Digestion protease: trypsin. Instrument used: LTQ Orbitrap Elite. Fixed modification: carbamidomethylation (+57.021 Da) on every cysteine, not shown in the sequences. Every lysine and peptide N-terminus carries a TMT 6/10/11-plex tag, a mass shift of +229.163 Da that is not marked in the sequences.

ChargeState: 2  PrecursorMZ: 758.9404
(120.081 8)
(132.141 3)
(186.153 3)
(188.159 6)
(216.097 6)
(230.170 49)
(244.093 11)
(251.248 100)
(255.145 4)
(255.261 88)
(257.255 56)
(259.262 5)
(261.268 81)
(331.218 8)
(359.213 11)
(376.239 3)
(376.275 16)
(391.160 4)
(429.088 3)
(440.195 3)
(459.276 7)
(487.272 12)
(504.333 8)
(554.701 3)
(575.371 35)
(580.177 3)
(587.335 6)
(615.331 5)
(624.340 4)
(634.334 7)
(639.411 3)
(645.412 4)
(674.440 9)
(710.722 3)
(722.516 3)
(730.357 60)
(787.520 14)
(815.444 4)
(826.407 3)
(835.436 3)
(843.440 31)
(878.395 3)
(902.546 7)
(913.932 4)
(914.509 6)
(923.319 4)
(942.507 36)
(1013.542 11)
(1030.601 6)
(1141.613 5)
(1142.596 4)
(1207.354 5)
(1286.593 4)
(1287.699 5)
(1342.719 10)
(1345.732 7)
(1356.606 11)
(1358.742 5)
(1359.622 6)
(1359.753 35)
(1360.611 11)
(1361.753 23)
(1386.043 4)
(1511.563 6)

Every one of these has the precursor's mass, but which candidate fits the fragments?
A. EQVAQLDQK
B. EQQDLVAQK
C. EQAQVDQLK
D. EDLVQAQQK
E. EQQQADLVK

B = EQQDLVAQK.

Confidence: 0.99
Labelled peaks: 230.170 intact tag; 331.218 a(1); 359.213 b(1); 376.275 y(1); 459.276 a(2); 487.272 b(2); 504.333 y(2); 575.371 y(3); 587.335 a(3); 615.331 b(3); 674.440 y(4); 730.357 b(4); 787.520 y(5); 815.444 a(5); 826.407 b(5)-NH3; 843.440 b(5); 902.546 y(6); 914.509 a(6); 942.507 b(6); 1013.542 b(7); 1030.601 y(7); 1141.613 b(8)